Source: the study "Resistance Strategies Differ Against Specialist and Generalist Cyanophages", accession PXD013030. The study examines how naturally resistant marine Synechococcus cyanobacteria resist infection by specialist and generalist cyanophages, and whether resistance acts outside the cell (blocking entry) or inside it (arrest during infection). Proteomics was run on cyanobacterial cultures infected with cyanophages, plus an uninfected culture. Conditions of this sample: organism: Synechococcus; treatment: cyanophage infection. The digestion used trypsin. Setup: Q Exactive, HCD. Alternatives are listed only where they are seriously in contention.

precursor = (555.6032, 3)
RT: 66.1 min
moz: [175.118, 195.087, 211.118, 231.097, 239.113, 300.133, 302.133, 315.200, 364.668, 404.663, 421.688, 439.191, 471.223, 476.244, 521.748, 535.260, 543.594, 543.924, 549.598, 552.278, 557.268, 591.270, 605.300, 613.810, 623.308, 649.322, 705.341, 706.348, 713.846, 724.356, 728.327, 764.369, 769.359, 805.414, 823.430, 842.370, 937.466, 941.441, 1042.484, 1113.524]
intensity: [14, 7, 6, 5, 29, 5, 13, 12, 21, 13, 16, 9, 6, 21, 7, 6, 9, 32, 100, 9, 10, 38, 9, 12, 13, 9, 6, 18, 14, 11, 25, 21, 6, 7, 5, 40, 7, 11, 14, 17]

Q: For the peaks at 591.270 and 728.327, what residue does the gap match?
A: Delta = 137.057; match: histidine (H) (residue mass 137.059).

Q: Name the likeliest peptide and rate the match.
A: HTEAIATVNHDTAER, confident

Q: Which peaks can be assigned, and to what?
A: {"175.118": "y1", "211.118": "a2", "231.097": "TE internal", "239.113": "b2", "302.133": "TEA internal", "364.668": "y6^2", "421.688": "y7^2", "439.191": "b4", "471.223": "y8^2", "476.244": "y4", "521.748": "y9^2", "549.598": "parent-H2O^3", "552.278": "b5", "557.268": "y10^2", "591.270": "y5", "605.300": "b6-H2O", "613.810": "y11^2", "623.308": "b6", "649.322": "y12^2", "705.341": "y13-NH3^2", "706.348": "b7-H2O", "713.846": "y13^2", "724.356": "b7", "728.327": "y6", "764.369": "y14^2", "805.414": "b8-H2O", "823.430": "b8", "842.370": "y7", "937.466": "b9", "941.441": "y8", "1042.484": "y9", "1113.524": "y10"}

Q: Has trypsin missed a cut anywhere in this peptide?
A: There are none.